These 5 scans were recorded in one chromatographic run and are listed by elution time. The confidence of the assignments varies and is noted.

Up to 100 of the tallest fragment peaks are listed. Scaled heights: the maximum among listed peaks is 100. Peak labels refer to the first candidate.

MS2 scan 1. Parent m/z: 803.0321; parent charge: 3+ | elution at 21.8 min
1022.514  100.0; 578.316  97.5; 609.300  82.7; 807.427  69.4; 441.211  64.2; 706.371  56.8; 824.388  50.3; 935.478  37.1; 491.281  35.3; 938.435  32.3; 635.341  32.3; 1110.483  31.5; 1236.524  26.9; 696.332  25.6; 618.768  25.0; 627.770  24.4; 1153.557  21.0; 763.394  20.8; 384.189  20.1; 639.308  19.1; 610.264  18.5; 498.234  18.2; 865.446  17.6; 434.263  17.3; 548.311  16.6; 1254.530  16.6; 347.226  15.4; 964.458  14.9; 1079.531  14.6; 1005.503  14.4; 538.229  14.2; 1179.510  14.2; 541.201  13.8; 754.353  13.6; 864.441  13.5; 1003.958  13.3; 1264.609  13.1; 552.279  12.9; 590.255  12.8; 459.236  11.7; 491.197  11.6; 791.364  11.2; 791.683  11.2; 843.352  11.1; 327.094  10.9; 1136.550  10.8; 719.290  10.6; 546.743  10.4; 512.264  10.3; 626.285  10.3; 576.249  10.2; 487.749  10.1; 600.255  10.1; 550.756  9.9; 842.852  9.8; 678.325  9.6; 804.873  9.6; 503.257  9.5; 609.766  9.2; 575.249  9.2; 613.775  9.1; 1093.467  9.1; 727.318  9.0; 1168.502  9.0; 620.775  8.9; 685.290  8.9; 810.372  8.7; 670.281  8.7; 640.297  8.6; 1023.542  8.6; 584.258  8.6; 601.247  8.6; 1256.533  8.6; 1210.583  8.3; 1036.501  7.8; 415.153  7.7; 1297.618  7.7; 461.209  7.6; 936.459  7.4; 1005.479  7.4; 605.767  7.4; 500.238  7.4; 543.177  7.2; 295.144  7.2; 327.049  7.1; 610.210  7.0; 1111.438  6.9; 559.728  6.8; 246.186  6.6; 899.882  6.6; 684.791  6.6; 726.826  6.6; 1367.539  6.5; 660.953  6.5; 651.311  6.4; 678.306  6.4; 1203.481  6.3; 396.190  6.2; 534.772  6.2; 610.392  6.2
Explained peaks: 246.186 y2 +VK | 347.226 y3 +T | 434.263 y4 +S | 491.281 y5 +G | 578.316 y6 +S | 706.371 y7 +Q | 807.427 y8 +T | 935.478 y9 +Q | 1022.514 y10 +S | 1153.557 y11 +M | 1297.618 y13 +GS | 899.882 y19++ | 441.211 b4 | 609.300 b6 +PA | 696.332 b7 +S | 824.388 b9 +GA | 938.435 b10 +N | 1110.483 b12 +GD | 1254.530 b14 +GS | 459.236 y9-H2O++ | 1005.479 y10-NH3 | 640.297 y13-H2O++ | 726.826 y15-NH3++ | 678.325 b7-H2O | 1093.467 b12-NH3 | 1236.524 b14-H2O | 1367.539 b15-H2O | 384.189 internal NTPA | 498.234 internal PASGAN
Peptide call: (cam)-APNTPASGANGDGSMSQTQSGSTVK (55%)

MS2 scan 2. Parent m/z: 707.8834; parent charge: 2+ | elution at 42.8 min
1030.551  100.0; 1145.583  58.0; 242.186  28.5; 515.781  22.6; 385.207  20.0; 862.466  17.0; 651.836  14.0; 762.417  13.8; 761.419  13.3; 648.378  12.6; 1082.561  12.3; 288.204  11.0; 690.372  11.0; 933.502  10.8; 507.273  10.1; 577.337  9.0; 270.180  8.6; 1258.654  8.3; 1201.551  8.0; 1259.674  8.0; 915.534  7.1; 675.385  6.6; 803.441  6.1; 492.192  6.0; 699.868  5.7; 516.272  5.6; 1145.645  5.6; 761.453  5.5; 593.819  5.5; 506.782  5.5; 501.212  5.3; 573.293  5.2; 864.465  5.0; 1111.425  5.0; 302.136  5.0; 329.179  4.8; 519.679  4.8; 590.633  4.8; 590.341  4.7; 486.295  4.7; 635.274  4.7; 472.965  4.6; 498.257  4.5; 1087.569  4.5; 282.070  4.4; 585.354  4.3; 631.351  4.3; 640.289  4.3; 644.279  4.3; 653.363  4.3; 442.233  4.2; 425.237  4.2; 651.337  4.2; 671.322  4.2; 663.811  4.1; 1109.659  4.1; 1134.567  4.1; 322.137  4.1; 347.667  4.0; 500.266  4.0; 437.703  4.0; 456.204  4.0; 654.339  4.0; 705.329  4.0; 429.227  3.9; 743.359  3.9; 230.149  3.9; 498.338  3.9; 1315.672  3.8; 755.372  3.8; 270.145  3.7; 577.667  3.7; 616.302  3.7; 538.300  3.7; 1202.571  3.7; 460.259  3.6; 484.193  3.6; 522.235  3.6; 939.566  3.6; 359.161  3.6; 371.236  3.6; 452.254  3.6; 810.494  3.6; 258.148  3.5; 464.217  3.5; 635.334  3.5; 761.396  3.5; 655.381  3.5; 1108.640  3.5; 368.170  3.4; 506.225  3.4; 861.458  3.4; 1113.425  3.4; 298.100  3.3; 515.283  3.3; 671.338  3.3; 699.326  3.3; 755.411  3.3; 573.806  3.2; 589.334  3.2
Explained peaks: 288.204 y2 +LR | 589.334 y5 +SVD | 690.372 y6 +T | 761.419 y7 +A | 862.466 y8 +T | 933.502 y9 +A | 1030.551 y10 +P | 515.781 y10++ | 1145.583 y11 +D | 573.293 y11++ | 1258.654 y12 +I | 270.180 b2 +(cam)-VI | 385.207 b3 +D | 654.339 b6 +PAT | 506.782 y10-H2O++ | 507.273 y10-NH3++ | 242.186 a2 | 270.145 internal PAT | 302.136 internal SVD | 442.233 internal PATAT
Peptide call: (cam)-VIDPATATSVDLR (65%)

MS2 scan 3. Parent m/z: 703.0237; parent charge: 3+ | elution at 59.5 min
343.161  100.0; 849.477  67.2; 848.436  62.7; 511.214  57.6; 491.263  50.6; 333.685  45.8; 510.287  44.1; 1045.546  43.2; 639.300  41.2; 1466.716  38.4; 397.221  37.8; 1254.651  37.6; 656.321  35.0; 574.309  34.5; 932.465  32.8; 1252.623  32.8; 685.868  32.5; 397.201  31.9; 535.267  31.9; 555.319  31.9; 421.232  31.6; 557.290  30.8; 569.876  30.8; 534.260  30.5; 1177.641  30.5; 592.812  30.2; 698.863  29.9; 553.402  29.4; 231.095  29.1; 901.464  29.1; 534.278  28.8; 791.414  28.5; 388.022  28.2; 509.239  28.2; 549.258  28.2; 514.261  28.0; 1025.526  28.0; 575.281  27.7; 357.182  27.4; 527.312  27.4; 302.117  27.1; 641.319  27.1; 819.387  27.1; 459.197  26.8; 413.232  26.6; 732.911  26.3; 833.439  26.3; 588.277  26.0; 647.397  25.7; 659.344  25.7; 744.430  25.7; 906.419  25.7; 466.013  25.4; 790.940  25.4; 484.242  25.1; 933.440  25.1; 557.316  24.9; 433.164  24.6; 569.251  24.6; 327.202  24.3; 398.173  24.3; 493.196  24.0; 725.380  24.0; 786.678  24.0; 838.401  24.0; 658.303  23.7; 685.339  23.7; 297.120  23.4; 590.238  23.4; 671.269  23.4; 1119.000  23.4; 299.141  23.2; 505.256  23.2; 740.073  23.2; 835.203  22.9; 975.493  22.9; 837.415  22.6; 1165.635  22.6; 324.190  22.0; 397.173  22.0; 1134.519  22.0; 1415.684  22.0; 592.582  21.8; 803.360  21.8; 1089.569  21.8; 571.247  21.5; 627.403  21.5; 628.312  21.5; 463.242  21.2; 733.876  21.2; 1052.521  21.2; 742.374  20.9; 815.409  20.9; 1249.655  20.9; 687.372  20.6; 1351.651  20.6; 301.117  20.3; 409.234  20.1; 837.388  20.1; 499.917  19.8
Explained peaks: 397.201 y3 +YSK | 534.260 y4 +H | 1052.521 y9 | 1252.623 y11 +SL | 1466.716 y13 +VD | 733.876 y13++ | 301.117 b3 +(cam)-GAD | 641.319 b6 +LNL | 815.409 y7-NH3 | 574.309 y10-H2O++ | 511.214 b5-NH3 | 837.415 b8-H2O | 838.401 b8-NH3
Peptide call: (cam)-GADLNLVDSLGYNALHYSK (30%)

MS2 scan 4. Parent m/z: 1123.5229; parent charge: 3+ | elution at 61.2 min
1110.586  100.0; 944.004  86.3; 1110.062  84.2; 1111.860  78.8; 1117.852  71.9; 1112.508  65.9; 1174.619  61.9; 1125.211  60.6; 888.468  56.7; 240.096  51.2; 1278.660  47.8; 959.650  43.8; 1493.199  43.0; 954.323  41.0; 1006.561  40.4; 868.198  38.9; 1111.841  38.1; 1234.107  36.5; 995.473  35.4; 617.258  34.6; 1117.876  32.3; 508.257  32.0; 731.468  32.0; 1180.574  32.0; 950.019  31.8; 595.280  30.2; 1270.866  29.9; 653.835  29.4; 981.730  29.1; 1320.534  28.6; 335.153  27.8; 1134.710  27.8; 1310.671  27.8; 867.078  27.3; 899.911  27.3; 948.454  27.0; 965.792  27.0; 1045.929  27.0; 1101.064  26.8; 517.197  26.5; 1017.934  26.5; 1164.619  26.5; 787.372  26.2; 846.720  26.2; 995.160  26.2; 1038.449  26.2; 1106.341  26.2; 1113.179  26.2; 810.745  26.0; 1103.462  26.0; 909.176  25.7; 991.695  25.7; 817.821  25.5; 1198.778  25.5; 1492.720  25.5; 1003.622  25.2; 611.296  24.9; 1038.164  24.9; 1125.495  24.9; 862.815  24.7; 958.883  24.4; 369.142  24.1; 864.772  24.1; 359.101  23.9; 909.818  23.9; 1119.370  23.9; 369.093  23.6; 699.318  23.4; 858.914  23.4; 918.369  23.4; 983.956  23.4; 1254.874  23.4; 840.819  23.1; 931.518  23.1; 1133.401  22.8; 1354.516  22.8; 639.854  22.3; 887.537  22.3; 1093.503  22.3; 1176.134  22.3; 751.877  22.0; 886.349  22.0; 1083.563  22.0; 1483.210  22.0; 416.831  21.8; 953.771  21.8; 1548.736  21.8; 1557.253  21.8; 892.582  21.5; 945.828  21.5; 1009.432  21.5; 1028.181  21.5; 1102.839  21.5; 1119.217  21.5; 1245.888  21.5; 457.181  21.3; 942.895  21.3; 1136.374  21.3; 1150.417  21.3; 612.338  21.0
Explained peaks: 731.468 y7 | 1006.561 y10 +SGM | 1164.619 y12 +TG | 1278.660 y14 +GG | 944.004 y20++ | 1110.062 y23++ +GFQ | 1310.671 y26++ +C(cam)LQ | 1150.417 b9 | 1354.516 b11 +GF | 1045.929 b18++ | 1101.064 y23-H2O++ | 1483.210 y29-NH3++ | 240.096 b2-H2O | 369.142 b3-H2O | 1133.401 b9-NH3 | 1117.852 precursor-NH3+++
Peptide call: (cam)-EAESC(cam)DC(cam)LQGFQLTHSLGGGTGSGMGTLLISK (15%); else (cam)-EAESC(cam)DC(cam)LQGFQLTHSLGGGTGSGMGTLLLSK (15%); else E(cam)AESC(cam)DC(cam)LQGFQLTHSLGGGTGSGMGTLLISK (5%)

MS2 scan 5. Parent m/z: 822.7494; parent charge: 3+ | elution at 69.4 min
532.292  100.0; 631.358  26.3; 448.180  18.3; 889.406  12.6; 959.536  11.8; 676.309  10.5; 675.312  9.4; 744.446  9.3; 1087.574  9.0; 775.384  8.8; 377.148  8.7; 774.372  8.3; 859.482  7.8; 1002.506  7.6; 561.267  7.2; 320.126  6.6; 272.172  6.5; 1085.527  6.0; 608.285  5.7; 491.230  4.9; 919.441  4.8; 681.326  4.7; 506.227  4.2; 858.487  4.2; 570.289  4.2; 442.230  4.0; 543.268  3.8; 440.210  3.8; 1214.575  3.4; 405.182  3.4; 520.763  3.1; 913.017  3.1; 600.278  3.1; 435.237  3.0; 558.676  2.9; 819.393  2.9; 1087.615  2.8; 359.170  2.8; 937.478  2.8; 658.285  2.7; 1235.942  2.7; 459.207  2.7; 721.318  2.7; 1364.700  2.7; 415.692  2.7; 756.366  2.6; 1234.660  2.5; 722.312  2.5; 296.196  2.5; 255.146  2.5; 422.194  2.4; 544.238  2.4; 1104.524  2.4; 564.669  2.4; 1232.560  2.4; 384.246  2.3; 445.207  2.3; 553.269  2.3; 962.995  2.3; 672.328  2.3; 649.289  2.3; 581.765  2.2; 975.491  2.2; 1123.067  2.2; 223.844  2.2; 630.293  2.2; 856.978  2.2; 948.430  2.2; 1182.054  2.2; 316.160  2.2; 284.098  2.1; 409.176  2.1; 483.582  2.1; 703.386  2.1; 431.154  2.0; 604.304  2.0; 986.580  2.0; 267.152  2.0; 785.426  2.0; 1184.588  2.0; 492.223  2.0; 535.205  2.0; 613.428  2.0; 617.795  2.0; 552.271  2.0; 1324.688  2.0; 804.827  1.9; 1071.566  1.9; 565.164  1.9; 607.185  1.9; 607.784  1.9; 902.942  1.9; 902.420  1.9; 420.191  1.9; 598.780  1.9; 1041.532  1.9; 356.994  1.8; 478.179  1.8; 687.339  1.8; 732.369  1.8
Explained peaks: 272.172 y2 +PR | 435.237 y3 +Y | 532.292 y4 +P | 631.358 y5 +V | 744.446 y6 +L | 858.487 y7 +N | 959.536 y8 +T | 1087.574 y9 +Q | 1234.660 y10 +F | 320.126 b2 +(cam)-FD | 377.148 b3 +G | 448.180 b4 +A | 561.267 b5 +L | 675.312 b6 +N | 774.372 b7 +V | 889.406 b8 +D | 1002.506 b9 +L | 255.146 y2-NH3 | 1123.067 y20-NH3++ | 658.285 b6-NH3 | 756.366 b7-H2O | 1085.527 b10-H2O | 1214.575 b11-H2O | 420.191 a4 | 442.230 internal LNVD | 459.207 internal DLTE | 491.230 internal FQTN | 506.227 internal TEFQ
Peptide call: (cam)-FDGALNVDLTEFQTNLVPYPR (70%)

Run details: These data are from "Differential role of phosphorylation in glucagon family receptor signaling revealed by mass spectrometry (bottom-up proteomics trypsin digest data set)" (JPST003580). The sample is from Homo sapiens. Experimental condition: strain: FreeStyle 293-F; material: cells; treatment: glucagon (1-29); dose: 1 µM; time: 10 min. Digestion of the proteins employed trypsin.